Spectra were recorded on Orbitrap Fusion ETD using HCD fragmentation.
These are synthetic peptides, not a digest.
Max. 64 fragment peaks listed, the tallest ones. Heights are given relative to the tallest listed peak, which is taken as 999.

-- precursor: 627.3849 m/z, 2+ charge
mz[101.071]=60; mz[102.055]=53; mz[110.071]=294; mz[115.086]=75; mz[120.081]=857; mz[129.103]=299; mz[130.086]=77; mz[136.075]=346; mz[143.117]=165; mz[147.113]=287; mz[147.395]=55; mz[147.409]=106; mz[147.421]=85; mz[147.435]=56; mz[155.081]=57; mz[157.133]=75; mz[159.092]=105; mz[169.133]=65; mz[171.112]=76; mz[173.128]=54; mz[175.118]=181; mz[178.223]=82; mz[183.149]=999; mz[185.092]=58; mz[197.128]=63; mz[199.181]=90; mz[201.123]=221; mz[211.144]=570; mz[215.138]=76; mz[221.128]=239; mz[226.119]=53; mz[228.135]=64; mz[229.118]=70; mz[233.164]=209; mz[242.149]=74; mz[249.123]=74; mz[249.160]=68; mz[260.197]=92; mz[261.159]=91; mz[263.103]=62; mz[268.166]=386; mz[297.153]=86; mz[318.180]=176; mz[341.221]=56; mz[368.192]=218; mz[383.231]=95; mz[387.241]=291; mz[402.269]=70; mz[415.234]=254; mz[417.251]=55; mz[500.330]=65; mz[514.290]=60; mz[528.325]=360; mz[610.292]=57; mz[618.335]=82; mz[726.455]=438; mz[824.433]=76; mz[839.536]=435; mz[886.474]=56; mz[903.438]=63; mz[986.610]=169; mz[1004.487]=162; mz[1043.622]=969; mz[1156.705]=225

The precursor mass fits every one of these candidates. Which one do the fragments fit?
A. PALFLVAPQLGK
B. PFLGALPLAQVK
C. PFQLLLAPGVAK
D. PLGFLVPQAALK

Candidate D.

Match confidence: confident
Peaks accounted for: y1 at 147.113; y2 at 260.197; y4 at 402.269; y7 at 726.455; y8 at 839.536; y9 at 986.610; y10 at 1043.622; y11 at 1156.705; b2 at 211.144; b3 at 268.166; b4 at 415.234; b5 at 528.325; y1-H2O at 129.103; y1-NH3 at 130.086; a2 at 183.149; a4 at 387.241; a5 at 500.330; internal LG-CO at 143.117; internal VP-CO at 169.133; internal LG at 171.112; internal VP at 197.128; internal PQ at 226.119; internal FL-CO at 233.164; internal FL at 261.159; internal PQA at 297.153; internal LGF at 318.180; internal PQAA at 368.192; internal GFLV at 417.251; imm(Q) at 101.071; imm(F) at 120.081